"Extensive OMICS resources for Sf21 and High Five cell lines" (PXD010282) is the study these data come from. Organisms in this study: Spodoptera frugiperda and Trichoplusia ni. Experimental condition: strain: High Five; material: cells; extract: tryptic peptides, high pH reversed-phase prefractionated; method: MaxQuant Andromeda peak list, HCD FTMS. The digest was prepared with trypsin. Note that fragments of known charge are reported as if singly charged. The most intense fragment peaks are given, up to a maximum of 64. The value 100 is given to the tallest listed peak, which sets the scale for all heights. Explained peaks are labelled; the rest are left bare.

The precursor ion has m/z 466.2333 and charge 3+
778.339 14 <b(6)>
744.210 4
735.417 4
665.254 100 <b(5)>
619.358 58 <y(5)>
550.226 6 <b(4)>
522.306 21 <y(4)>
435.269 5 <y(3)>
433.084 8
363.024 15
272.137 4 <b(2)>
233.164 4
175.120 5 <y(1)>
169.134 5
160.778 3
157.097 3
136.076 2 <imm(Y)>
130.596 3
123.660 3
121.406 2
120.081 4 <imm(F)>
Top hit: RDYDDLPSFIR [99%]
Theoretical neutral mass: 1395.6783 Da
Precursor mass error: -0.1 ppm
Share of listed intensity explained: 80%
Cleavages seen: 7 of 10
Source protein: Lon protease homolog, mitochondrial (LOC113493795, A0A7E5VH18)
Taxon: Trichoplusia ni
Measured neutral mass: 1395.678 Da